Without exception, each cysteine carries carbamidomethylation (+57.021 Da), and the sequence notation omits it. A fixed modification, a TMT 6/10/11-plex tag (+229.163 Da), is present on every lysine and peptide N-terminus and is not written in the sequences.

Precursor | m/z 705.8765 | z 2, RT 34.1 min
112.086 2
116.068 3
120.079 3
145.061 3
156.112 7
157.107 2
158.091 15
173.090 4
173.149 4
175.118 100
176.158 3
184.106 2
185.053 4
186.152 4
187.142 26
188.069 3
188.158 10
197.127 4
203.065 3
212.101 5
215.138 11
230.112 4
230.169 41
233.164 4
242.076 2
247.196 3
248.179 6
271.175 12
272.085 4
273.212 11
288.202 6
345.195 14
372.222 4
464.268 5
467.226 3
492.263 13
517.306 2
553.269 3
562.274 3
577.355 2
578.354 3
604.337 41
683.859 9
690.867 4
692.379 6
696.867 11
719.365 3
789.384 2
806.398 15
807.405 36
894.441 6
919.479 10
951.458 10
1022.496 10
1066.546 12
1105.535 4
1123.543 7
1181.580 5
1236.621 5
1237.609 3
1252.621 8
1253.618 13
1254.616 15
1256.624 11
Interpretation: DFISDSGATIR (99%)
PTMs: only the fixed ones
Molecular formula: C58[13C]4H100N15[15N]O21
Precursor mass error: +2.2 ppm
Explained intensity: 76%
Bonds covered: 10 of 10
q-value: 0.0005
Observed mass: 1409.738 Da
Assignments: {"175.118": "y1", "288.202": "y2", "517.306": "y5", "604.337": "y6", "719.365": "y7", "806.398": "y8", "919.479": "y9", "1066.546": "y10", "345.195": "b1", "492.263": "b2", "692.379": "b4", "807.405": "b5", "894.441": "b6", "951.458": "b7", "1022.496": "b8", "1123.543": "b9", "1236.621": "b10", "157.107": "y1-H2O", "158.091": "y1-NH3", "271.175": "y2-NH3", "372.222": "y3-NH3", "1105.535": "b9-H2O", "464.268": "a2", "577.355": "a3", "696.867": "p-H2O++", "145.061": "int SG", "173.090": "int AT", "185.053": "int SD-H2O", "187.142": "int TI-CO", "197.127": "int TI-H2O", "203.065": "int SD", "212.101": "int GAT-H2O", "215.138": "int TI", "230.112": "int GAT", "112.086": "imm(R-NH3)", "120.079": "imm(F)", "230.169": "whole tag"}

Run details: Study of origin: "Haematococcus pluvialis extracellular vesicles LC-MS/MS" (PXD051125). Experimental condition: organism: Haematococcus pluvialis; material: extracellular vesicles from culture medium; treatment: high light (350 µmol/m2/s) and sodium acetate (45 mM) stress; extract: exosome protein extraction kit, tryptic peptides; method: TMT labelling, HPLC fractionation, LC-MS/MS. For digestion, trypsin was used.